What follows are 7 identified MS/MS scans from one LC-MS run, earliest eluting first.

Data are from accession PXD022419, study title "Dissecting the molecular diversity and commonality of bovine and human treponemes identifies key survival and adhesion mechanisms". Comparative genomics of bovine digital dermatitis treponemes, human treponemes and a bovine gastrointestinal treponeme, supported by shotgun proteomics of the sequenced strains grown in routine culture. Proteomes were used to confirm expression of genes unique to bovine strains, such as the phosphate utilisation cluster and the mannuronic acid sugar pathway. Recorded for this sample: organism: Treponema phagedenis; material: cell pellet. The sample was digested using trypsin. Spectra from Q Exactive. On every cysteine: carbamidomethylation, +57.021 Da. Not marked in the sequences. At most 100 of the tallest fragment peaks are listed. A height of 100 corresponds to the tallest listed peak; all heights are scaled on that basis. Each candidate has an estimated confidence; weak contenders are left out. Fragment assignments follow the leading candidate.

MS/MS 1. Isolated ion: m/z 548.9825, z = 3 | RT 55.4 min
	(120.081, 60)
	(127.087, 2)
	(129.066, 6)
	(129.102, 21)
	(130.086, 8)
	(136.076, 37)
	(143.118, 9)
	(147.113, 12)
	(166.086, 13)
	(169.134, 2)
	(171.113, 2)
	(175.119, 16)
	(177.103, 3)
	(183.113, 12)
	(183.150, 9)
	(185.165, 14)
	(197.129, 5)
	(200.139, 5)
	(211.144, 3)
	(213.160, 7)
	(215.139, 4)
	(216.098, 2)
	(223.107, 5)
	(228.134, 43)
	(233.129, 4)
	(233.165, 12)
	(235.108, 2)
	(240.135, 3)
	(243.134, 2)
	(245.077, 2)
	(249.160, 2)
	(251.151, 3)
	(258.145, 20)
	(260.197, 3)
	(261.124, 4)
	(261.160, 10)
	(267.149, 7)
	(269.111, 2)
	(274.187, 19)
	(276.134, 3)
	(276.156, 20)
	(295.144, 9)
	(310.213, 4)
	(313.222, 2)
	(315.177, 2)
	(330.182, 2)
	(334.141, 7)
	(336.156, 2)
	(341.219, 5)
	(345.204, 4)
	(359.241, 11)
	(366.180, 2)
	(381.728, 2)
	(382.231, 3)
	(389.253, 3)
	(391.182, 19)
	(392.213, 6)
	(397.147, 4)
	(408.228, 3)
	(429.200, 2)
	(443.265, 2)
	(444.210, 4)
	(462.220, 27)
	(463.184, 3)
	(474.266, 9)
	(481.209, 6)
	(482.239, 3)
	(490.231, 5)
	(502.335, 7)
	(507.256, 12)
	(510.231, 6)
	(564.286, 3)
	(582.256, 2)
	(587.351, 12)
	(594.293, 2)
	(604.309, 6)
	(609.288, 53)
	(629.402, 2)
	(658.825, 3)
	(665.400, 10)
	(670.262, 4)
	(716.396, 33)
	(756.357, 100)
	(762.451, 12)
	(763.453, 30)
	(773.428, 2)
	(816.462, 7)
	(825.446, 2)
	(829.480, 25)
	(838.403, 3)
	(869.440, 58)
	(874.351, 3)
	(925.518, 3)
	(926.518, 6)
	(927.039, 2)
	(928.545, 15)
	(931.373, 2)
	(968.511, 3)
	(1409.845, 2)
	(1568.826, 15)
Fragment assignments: 136.076 (Y immonium), 716.396 (y6), 829.480 (y7), 175.119 (y1), 928.545 (y8), 587.351 (y5), 507.256 (b4), 359.241 (y3), 474.266 (y4), 816.462 (b7), 604.309 (b5), 490.231 (b4-NH3)
Candidate sequences:
#1 KYSQPIVIEIDALR (confidence 99%)
Looks chimeric with: GAVLFFADEK, charge 2, m/z 548.79; its peaks: 129.066 (b2), 147.113 (y1), 228.134 (b3), 276.156 (y2), 341.219 (b4), 391.182 (y3), 462.220 (y4), 609.288 (y5), 756.357 (y6), 869.440 (y7), 968.511 (y8)

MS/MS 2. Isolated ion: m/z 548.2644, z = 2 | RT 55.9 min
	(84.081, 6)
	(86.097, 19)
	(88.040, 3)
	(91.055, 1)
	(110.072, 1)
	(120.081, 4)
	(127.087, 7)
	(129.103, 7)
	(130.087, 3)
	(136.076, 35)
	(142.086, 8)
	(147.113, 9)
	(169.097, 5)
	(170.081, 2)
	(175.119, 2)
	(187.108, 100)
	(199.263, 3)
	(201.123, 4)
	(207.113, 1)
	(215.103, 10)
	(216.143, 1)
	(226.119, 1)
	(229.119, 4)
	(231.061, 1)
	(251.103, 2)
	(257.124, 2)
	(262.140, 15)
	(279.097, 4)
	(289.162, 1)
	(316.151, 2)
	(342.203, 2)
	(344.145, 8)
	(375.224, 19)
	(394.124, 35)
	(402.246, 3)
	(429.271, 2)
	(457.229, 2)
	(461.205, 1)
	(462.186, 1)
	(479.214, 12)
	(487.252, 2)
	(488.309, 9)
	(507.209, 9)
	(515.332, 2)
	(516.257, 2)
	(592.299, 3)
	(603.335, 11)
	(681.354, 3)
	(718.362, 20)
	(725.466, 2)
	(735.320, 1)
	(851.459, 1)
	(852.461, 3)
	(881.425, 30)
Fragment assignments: 187.108 (a2), 394.124 (internal YDD), 136.076 (Y immonium), 881.425 (y7), 718.362 (y6), 375.224 (y3), 86.097 (L/I immonium), 262.140 (y2), 603.335 (y5), 215.103 (b2), 507.209 (internal YDDI), 147.113 (y1), 488.309 (y4), 344.145 (internal DDI), 129.103 (y1-H2O), 84.081 (K-NH3 immonium), 279.097 (internal YD), 201.123 (internal DI-CO), 229.119 (internal DI), 130.087 (y1-NH3), 88.040 (a1), 251.103 (internal YD-CO), 342.203 (internal DIL), 457.229 (internal DDIL), 231.061 (internal DD)
Candidate sequences:
#1 DVYDDILDK (confidence 99%)

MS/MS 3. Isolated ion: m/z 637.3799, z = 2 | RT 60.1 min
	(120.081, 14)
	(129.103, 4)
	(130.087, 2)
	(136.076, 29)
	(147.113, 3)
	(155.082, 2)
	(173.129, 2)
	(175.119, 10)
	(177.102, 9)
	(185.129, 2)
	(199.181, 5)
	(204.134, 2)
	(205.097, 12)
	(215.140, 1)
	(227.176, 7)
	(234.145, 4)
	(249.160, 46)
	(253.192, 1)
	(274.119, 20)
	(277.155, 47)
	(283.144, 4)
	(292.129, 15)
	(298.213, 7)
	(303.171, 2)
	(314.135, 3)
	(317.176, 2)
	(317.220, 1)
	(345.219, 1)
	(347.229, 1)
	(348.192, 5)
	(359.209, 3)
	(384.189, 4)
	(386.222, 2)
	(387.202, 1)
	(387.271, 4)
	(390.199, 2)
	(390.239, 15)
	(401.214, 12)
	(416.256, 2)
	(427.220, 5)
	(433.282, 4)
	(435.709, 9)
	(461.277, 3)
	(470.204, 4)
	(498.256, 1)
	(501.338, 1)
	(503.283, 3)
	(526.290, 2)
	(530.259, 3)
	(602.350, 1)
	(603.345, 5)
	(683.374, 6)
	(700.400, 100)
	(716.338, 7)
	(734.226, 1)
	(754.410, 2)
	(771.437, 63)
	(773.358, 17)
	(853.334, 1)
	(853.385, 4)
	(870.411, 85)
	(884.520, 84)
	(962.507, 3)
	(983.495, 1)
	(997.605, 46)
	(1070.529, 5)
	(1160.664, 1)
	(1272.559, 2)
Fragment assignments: 700.400 (y6), 884.520 (y8), 771.437 (y7), 277.155 (b2), 997.605 (y9), 249.160 (a2), 136.076 (Y immonium), 390.239 (b3), 175.119 (y1), 298.213 (internal ILA), 227.176 (internal IL), 683.374 (y6-NH3), 427.220 (internal PSEI), 603.345 (y5), 199.181 (internal IL-CO), 387.271 (y3), 461.277 (internal YILA), 314.135 (internal PSE), 754.410 (y7-NH3), 386.222 (y7 2+), 526.290 (internal PSEIV), 185.129 (internal LA), 1160.664 (y10)
Candidate sequences:
#1 LYILAPSEIVR (confidence 99%)
Looks chimeric with: GFSLPGWEPER, charge 2, m/z 637.81; its peaks: 205.097 (b2), 292.129 (b3), 401.214 (y3), 530.259 (y4), 716.338 (y5), 773.358 (y6), 870.411 (y7), 983.495 (y8), 1070.529 (y9)

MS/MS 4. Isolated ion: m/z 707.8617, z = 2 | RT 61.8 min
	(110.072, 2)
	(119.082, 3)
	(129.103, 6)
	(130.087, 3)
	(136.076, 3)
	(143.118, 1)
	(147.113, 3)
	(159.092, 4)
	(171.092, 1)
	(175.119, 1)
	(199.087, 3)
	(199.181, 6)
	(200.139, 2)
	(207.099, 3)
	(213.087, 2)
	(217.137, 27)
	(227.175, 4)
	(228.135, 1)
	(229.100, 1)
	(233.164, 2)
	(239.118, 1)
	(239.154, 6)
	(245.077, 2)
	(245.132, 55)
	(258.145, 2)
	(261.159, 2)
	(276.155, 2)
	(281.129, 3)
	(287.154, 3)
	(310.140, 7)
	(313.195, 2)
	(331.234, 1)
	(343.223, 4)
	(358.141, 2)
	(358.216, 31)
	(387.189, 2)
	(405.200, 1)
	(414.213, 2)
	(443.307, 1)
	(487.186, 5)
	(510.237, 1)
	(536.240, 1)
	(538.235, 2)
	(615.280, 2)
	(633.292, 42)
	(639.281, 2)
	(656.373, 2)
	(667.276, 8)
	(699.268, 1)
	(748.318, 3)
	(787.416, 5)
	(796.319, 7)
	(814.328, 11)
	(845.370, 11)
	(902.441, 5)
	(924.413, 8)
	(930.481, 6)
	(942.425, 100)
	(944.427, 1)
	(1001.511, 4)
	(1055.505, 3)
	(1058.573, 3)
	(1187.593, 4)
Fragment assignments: 902.441 (y8), 787.416 (y7), 1001.511 (y9), 159.092 (W immonium), 1187.593 (y10), 656.373 (y6), 200.139 (a2), 414.213 (b3), 175.119 (y1), 228.135 (b2)
Candidate sequences:
#1 NLWVDMPGEVVR (confidence 90%)
Looks chimeric with: MLLIPPDPMEEK, charge 2, m/z 706.86; its peaks: 147.113 (y1), 245.132 (b2), 276.155 (y2), 358.216 (b3), 405.200 (y3), 536.240 (y4), 633.292 (y5), 748.318 (y6), 845.370 (y7), 942.425 (y8), 1055.505 (y9)

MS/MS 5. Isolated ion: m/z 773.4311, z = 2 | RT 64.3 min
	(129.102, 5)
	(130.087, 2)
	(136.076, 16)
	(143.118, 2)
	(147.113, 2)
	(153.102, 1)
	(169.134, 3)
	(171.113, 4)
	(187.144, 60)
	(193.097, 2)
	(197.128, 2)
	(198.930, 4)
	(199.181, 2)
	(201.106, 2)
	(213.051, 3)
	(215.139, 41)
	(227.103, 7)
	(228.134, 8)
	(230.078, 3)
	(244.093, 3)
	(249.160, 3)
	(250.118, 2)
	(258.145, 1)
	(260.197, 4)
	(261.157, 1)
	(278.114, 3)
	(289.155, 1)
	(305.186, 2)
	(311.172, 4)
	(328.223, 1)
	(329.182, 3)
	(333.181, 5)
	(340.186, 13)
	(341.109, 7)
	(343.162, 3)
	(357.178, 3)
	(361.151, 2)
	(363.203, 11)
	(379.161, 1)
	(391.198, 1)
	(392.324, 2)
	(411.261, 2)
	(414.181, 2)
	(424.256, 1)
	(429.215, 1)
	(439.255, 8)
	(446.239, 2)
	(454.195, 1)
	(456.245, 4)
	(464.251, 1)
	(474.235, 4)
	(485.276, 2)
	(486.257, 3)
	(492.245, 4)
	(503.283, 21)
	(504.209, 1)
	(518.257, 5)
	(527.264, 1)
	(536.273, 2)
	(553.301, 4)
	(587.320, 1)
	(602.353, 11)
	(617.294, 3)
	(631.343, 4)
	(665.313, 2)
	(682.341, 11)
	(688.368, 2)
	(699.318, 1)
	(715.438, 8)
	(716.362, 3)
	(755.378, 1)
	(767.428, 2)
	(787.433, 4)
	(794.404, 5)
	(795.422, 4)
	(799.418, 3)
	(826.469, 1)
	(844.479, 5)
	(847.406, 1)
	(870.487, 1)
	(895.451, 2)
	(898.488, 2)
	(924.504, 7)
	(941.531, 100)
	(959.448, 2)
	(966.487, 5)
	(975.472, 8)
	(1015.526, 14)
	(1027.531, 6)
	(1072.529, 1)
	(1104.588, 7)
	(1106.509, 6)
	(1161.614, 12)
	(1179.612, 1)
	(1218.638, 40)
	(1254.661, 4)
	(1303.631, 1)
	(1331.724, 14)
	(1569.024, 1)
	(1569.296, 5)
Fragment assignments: 941.531 (y8), 187.144 (a2), 215.139 (b2), 1218.638 (y11), 503.283 (y4), 136.076 (Y immonium), 1331.724 (y12), 340.186 (internal PEL), 1161.614 (y10), 682.341 (internal PELVNE), 602.353 (y5), 228.134 (internal IGG), 715.438 (y6), 439.255 (internal PELV), 1104.588 (y9), 924.504 (y8-NH3), 227.103 (internal PE), 844.479 (y7), 129.102 (y1-H2O), 260.197 (y2), 171.113 (internal IG), 456.245 (internal ELVN), 553.301 (internal PELVN), 486.257 (y4-NH3), 244.093 (internal NE), 357.178 (internal NEL), 343.162 (internal VNE), 278.114 (internal GGY), 130.087 (y1-NH3), 147.113 (y1), 143.118 (internal IG-CO), 485.276 (y4-H2O), 197.128 (b2-H2O), 587.320 (b6-H2O), 424.256 (b5-H2O), 826.469 (y7-H2O), 391.198 (internal IGGY), 328.223 (b3)
Candidate sequences:
#1 TLIGGYPELVNELK (confidence 99%)
Looks chimeric with: KEELLEGVEIGGVATYLGDAQK, charge 3, m/z 773.74; its peaks: 258.145 (b2), 518.257 (y5), 631.343 (y6), 794.404 (y7), 799.418 (b7), 895.451 (y8), 898.488 (b8), 966.487 (y9), 1027.531 (b9), 1254.661 (b12)

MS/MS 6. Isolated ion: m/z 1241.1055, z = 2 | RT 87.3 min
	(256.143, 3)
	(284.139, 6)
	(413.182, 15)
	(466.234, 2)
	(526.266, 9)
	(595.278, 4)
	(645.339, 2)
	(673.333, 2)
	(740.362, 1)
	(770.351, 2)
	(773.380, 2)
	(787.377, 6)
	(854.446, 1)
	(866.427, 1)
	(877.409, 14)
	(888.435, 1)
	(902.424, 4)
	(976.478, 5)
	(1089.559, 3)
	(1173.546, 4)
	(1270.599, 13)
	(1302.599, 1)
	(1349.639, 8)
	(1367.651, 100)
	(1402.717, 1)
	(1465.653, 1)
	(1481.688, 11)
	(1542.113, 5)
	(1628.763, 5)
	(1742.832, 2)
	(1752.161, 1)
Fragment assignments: 1367.651 (y13), 413.182 (internal PWE), 1270.599 (y12), 1481.688 (y14), 526.266 (internal LPWE), 1349.639 (y13-H2O), 787.377 (internal PWELFN), 284.139 (internal PW), 1628.763 (y15), 1173.546 (y11), 595.278 (y5), 256.143 (internal PW-CO), 673.333 (internal PWELF), 466.234 (y4), 866.427 (y8), 740.362 (b6)
Candidate sequences:
#1 DVLPWELFNPPGSYSAIESMTK (confidence 90%)

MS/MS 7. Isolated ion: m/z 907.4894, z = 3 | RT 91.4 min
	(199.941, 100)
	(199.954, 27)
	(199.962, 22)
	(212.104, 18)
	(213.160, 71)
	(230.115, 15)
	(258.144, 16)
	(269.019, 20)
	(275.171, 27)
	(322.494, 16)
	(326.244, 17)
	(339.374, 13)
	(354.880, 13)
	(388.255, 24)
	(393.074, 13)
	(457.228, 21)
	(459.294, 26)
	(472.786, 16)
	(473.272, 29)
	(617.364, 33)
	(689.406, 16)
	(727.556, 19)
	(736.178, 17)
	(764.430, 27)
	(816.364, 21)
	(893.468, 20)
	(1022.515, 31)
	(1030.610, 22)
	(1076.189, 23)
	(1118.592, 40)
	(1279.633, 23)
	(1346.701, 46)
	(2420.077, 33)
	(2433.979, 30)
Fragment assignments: 213.160 (b2), 617.364 (b5), 1022.515 (y9), 275.171 (y2), 764.430 (y7), 459.294 (y4), 388.255 (y3), 893.468 (y8), 212.104 (internal SAA-H2O), 326.244 (b3), 258.144 (y2-NH3), 230.115 (internal SAA)
Candidate sequences:
#1 VLLYQALLDIQTAANAEEFSAALQK (confidence 90%)